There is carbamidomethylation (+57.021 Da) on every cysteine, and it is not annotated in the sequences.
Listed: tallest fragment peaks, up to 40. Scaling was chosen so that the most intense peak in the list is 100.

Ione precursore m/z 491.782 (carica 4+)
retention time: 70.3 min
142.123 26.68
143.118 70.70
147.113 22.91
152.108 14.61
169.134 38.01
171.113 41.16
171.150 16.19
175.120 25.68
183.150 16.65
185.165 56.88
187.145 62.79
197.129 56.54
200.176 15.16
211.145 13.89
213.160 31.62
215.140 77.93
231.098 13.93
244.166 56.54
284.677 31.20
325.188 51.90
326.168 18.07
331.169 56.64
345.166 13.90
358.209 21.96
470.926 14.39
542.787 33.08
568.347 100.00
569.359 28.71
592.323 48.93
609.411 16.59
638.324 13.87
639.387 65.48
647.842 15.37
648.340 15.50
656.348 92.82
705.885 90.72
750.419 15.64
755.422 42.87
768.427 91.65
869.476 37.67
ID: ELVLVVQVHNRPEYLR, probability 0.90
Modified residues: none; Elemental formula: C89H146N26O24; Cleavages seen: 6 of 15; Organism: Homo sapiens
Identified fragments: [(656.348, "y10++"), (705.885, "y11++"), (215.140, "a2"), (592.323, "y9++"), (755.422, "y12++"), (542.787, "y8++"), (175.120, "y1"), (648.340, "y10-NH3++ M+1"), (647.842, "y10-NH3++"), (470.926, "y11+++")]

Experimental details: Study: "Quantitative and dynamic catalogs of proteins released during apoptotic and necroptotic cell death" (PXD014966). The sample is from Homo sapiens. Experimental condition: time: 7 h; method: label-free. The peptides come from proteins digested with trypsin. Precursor fragmentation: HCD.